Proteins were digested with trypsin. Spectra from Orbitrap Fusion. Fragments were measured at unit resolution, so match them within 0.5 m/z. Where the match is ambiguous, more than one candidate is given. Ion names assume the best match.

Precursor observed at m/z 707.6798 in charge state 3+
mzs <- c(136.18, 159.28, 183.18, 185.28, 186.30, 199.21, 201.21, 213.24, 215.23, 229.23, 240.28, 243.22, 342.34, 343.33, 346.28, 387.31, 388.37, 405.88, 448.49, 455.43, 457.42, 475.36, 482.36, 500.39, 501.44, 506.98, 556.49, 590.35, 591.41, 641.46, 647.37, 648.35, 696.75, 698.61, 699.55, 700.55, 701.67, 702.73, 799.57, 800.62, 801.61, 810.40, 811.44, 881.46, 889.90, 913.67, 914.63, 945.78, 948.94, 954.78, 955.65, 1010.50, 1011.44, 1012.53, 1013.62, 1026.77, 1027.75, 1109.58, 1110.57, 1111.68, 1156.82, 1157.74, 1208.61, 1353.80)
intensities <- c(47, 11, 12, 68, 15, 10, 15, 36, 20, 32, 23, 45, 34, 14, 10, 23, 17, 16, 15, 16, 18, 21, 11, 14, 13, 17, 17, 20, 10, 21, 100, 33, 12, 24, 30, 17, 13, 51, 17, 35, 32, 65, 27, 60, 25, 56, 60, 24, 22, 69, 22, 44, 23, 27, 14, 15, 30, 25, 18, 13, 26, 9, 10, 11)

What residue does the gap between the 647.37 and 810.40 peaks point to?
Here the gap is 163.03, a match for tyrosine (Y) with its residue mass of 163.06.

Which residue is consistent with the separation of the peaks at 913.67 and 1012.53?
A difference of 98.86 is observed; it matches valine (V), residue mass 99.07.

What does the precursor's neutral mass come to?
2120.018 Da [(m/z − 1.00728) × 3].

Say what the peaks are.
647.37 = y6; 810.40 = y7; 881.46 = y8; 913.67 = b8; 136.18 = immonium Y; 243.22 = b2; 1010.50 = y9; 342.34 = b3; 648.35 = y6 isotope; 1012.53 = b9; 811.44 = y7 isotope; 1109.58 = y10; 945.78 = b17++; 1011.44 = y9 isotope; 475.36 = y4; 641.46 = b5; 590.35 = y5; 215.23 = a2 or y2-NH3; 1110.57 = y10 isotope; 556.49 = b10++; 506.98 = b9++; 405.88 = y7++; 455.43 = b4; 1013.62 = b9 isotope; 159.28 = immonium W; 1208.61 = y11; 591.41 = y5 isotope; 346.28 = y3

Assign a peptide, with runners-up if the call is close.
IEVIWNSAVVEAYGDENGR
Estimated probability: 0.99

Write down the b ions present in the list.
b2, b3, b4, b5, b8, b9, b10 and b17.